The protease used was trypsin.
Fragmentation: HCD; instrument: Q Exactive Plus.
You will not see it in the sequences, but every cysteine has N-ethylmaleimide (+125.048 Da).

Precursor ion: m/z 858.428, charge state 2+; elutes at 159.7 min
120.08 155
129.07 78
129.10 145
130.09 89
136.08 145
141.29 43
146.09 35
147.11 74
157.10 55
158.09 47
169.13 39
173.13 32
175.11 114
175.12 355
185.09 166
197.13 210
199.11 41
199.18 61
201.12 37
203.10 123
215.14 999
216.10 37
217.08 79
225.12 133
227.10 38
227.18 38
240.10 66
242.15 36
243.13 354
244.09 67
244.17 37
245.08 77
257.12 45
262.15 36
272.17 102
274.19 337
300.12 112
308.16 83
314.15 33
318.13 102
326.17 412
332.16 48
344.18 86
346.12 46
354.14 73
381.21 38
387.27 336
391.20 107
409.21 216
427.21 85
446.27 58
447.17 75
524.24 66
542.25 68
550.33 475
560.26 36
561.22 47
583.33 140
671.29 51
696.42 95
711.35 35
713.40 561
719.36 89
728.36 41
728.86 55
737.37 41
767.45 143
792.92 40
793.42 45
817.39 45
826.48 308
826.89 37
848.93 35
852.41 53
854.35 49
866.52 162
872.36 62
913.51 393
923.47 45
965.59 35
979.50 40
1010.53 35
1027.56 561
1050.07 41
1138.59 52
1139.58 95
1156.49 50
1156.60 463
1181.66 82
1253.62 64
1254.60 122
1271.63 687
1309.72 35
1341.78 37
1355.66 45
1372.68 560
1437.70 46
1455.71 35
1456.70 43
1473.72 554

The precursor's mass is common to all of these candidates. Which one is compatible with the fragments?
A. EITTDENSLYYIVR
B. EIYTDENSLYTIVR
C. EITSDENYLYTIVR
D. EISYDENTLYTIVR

Selected: A, EITTDENSLYYIVR.

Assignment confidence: 0.99
Matched peaks: imm. Y = 136.08, y1-17 = 158.09, SL-28 internal = 173.13, TT-28 internal = 175.11, y1 = 175.12, TT-18 internal = 185.09, SL internal = 201.12, TT internal = 203.10, a2 = 215.14, EN-28 internal = 216.10, TD internal = 217.08, b2-18 = 225.12, b2 = 243.13, EN internal = 244.09, DE internal = 245.08, y2 = 274.19, TTD-18 internal = 300.12, TTD internal = 318.13, b3-18 = 326.17, b3 = 344.18, TDE internal = 346.12, y3 = 387.27, b4-18 = 427.21, TTDE internal = 447.17, b5-18 = 542.25, y4 = 550.33, b5 = 560.26, b6-18 = 671.29, y5 = 713.40, y12-18^2+ = 728.36, y12-17^2+ = 728.86, y12^2+ = 737.37, y6 = 826.48, b8-18 = 872.36, y7 = 913.51, y8-17 = 1010.53, y8 = 1027.56, y9-18 = 1138.59, y9-17 = 1139.58, y9 = 1156.60, y10-18 = 1253.62, y10-17 = 1254.60, y10 = 1271.63, y11-17 = 1355.66, y11 = 1372.68, y12-18 = 1455.71, y12-17 = 1456.70, y12 = 1473.72